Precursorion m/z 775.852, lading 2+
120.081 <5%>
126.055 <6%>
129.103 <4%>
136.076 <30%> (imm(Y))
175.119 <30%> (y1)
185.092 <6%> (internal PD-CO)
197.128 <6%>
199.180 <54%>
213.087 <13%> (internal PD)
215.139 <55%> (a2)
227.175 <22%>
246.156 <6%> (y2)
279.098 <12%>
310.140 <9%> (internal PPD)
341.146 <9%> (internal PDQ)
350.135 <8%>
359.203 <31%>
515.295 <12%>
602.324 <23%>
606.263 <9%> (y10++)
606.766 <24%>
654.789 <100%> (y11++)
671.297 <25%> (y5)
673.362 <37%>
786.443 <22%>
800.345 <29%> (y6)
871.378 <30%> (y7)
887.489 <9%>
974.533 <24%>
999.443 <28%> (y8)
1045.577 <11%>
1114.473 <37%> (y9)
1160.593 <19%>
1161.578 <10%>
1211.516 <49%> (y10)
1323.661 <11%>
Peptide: ELPPDQAEYC(mmts)IAR, 99%
Modified residues: methylthio (MMTS) blocking on C10
Theoretical neutral mass: 1549.6905 Da
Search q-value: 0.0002

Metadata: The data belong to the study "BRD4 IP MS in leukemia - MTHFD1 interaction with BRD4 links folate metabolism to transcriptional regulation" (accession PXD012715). Material from Homo sapiens was analysed. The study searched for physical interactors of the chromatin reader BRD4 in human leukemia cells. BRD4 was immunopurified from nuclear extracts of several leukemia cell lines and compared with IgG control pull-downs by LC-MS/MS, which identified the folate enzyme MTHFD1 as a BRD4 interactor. Sample conditions: material: nuclear extract of leukemia cells; treatment: anti-BRD4 pull-down; extract: BRD4 immunopurification, on-bead digest. Enzymatic digestion was performed using trypsin. Acquisition details: instrument Q Exactive, fragmentation HCD.